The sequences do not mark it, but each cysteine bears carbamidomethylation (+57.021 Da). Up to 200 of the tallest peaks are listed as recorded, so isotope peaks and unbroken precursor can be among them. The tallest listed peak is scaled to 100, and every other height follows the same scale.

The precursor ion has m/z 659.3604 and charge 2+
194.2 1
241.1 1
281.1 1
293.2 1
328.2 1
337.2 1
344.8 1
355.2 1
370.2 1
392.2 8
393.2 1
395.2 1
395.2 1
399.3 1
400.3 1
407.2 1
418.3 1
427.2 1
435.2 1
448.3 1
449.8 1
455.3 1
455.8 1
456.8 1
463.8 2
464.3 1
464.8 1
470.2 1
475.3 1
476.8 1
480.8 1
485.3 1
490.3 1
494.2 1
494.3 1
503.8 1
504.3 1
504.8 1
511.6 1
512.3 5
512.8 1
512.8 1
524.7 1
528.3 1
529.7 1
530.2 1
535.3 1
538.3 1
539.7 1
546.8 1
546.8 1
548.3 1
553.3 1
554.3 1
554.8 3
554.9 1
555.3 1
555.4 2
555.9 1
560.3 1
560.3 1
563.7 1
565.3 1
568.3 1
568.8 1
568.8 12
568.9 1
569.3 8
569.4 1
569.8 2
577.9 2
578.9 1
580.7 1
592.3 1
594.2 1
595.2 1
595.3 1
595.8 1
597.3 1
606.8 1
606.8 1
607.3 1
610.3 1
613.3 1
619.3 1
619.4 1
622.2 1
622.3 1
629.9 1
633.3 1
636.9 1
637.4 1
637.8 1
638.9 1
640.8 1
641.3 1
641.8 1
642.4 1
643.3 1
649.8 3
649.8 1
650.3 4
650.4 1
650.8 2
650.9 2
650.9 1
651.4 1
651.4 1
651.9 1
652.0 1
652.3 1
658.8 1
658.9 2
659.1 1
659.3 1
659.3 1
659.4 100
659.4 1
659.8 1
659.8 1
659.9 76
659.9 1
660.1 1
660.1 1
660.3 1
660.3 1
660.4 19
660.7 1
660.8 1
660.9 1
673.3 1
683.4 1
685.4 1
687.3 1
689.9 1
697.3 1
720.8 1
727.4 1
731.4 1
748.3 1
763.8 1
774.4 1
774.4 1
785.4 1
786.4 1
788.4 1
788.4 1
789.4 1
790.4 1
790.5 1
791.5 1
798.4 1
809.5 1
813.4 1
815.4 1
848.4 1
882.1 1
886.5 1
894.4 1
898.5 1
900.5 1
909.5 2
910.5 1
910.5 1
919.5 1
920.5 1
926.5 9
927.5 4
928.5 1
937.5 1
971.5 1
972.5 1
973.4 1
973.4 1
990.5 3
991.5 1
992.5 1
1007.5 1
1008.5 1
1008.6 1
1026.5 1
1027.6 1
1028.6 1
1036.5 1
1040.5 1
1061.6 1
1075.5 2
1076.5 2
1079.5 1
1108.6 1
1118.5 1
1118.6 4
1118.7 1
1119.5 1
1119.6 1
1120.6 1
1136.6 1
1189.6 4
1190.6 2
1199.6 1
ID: KAGAAERELPLY (confidence 99%)
Molecular formula: C59H96N16O18
Monoisotopic mass: 1316.7089 Da
Termini: one end was not made by the enzyme
Stretches of unproven order: R7-E8
Peak labels:
| m/z | ion |
|---|---|
| 328.2 | b4 |
| 392.2 | y3 |
| 393.2 | y3+i |
| 399.3 | b5 |
| 463.8 | b9^2 |
| 512.3 | b10^2 |
| 528.3 | b6 |
| 568.8 | b11^2 |
| 650.3 | precursor-H2O^2 |
| 790.5 | y6 |
| 791.5 | y6+i |
| 813.4 | b8 |
| 898.5 | a9 |
| 909.5 | b9-NH3 |
| 910.5 | b9-NH3+i |
| 919.5 | y7 |
| 926.5 | b9 |
| 927.5 | b9+i |
| 990.5 | y8 |
| 991.5 | y8+i |
| 1061.6 | y9 |
| 1118.6 | y10 |
| 1136.6 | b11 |
| 1189.6 | y11 |
| 1190.6 | y11+i |

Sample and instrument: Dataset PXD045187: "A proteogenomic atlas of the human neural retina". The sample was prepared from Homo sapiens. Conditions of this sample: material: neural retina; clinical group: healthy (no visual impairment). The peptides result from digestion with chymotrypsin. Spectrometer: timsTOF Pro 2. Expect fragment mass errors of up to 0.5 m/z.